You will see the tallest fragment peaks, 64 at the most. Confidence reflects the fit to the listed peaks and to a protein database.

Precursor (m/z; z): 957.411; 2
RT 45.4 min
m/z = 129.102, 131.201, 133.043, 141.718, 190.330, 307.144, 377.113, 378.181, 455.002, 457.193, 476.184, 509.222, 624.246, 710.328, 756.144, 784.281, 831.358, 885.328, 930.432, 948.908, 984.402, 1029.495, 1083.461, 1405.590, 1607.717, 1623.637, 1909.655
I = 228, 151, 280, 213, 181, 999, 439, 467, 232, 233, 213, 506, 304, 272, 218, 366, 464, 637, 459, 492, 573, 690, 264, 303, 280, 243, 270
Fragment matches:
- y2, 307.144
- y3, 378.181
- y4, 509.222
- y5, 624.246
- y6, 784.281
- y7, 885.328
- y8, 984.402
- y9, 1083.461
- b8, 831.358
- b9, 930.432
- b10, 1029.495
- b13, 1405.590
- y1-H2O, 129.102
- y14-H2O, 1623.637
- precursor-NH3^2, 948.908
- TC(cam)D internal, 377.113
- VTC(cam)D internal, 476.184
- imm. C(cam), 133.043
Leading candidate: KGSSNNQDVVTC(cam)DMAC(cam)K [secure]
Intensity explained: 79% | Cleavages seen: 8 of 16 | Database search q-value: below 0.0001 | Protein match: Transmembrane protein 214 (TMEM214, Q6NUQ4) | Residues: 453-469 | Precursor neutral mass: 1912.807 Da

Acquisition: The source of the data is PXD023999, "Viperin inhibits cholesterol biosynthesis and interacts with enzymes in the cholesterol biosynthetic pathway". The sample was taken from Homo sapiens. Sample details: strain: HEK293T; material: cells; genotype: 3x-FLAG-viperin overexpression; treatment: anti-FLAG pull-down; extract: anti-FLAG immunoprecipitation. The proteins had been digested by trypsin. Spectra from Orbitrap Fusion, fragmentation method HCD.